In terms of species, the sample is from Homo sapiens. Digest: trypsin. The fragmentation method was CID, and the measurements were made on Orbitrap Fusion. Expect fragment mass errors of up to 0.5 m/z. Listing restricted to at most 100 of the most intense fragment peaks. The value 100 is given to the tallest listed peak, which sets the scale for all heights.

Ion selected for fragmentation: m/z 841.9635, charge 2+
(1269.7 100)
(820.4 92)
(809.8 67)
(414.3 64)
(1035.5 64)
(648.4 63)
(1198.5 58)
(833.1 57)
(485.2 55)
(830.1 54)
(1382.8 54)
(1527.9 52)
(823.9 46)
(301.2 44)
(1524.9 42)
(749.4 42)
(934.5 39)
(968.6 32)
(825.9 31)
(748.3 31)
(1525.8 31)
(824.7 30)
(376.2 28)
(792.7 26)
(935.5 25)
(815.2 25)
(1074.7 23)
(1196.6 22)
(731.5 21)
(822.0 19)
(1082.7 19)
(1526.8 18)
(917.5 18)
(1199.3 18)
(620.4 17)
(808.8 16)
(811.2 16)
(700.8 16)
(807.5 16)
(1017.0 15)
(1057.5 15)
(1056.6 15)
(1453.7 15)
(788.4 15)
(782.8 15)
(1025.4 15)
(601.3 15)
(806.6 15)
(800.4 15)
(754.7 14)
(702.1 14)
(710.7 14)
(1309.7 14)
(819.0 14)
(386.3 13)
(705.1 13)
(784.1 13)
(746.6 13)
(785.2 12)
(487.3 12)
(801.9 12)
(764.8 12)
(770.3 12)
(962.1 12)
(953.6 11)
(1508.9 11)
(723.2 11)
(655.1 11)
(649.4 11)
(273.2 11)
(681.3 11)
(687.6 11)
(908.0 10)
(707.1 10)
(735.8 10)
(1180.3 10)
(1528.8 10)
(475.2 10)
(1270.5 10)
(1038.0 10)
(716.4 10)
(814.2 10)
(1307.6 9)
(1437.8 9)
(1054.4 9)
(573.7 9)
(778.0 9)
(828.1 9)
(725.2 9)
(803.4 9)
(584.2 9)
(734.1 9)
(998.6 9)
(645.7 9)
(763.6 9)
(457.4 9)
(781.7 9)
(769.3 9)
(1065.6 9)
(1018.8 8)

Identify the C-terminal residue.
R, arginine.

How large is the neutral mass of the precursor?
1681.912 Da, where the mass equals 2 times (m/z − 1.00728).

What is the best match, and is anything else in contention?
(tmt)-AIAYTWFNLQAR
Reliability: secure, 99%

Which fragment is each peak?
1269.7 y10, 414.3 b2, 1035.5 y8, 648.4 b4, 1198.5 y9, 833.1 p-H2O²⁺, 485.2 b3, 1382.8 y11, 301.2 b1, 749.4 b5, 934.5 y7, 748.3 y6, 1196.6 b8, 731.5 b5-H2O, 1082.7 b7, 917.5 b6-H2O or y7-NH3, 620.4 a4, 601.3 y5, 1309.7 b9, 386.3 a2, 487.3 y4, 1508.9 b11, 649.4 b4 13C, 273.2 a1, 1270.5 y10 13C, 1437.8 b10, 457.4 a3

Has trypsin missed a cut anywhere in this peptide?
No, none.

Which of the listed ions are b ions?
b1, b2, b3, b4, b5, b7, b8, b9, b10 and b11.

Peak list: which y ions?
y4, y5, y6, y7, y8, y9, y10 and y11.

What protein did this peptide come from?
Nuclear factor 1 B-type (NFIB, O00712), residues 26 to 37.